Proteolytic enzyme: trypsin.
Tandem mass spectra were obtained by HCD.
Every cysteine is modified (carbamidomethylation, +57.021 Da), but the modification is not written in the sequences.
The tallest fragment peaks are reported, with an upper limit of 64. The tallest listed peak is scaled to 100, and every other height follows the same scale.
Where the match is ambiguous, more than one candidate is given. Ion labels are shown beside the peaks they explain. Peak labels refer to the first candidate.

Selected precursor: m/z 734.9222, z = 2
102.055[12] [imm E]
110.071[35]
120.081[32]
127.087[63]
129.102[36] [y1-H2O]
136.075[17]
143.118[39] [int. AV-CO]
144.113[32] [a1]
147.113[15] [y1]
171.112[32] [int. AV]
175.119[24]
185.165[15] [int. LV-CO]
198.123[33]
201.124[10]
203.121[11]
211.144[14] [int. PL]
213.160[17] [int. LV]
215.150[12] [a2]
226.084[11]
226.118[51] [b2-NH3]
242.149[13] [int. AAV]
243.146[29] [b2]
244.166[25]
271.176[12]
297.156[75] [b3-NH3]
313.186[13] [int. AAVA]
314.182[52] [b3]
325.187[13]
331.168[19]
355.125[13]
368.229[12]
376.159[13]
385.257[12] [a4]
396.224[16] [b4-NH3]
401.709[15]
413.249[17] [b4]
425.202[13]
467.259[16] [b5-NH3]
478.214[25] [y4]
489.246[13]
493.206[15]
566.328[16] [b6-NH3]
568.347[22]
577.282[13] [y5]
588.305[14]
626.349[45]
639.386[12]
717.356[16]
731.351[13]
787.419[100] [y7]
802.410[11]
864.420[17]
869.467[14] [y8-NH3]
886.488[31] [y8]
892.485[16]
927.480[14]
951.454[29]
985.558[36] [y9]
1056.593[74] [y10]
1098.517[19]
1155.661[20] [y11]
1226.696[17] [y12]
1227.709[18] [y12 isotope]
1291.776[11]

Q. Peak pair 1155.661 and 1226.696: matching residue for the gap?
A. The distance between the peaks is 71.035, which fits the residue mass of alanine (A), 71.037.

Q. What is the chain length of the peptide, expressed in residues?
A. The peptide has 14 residues.

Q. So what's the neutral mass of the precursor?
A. 1467.830 Da, obtained as 2 × (m/z − 1.00728).

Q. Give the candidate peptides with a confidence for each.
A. [Carbamyl]-KAAVAVVPLVSEDK
Confidence: 0.85
Alternative assignments: K[Carbamyl]AAVAVVPLVSEDK, 0.10

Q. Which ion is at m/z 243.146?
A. The m/z 243.146 peak is b2, meaning the first 2 residues (KA), charge 1+.

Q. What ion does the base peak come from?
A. That peak, m/z 787.419, is y7: the last 7 residues (PLVSEDK), charge 1+.

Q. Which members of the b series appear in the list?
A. b2, b3 and b4.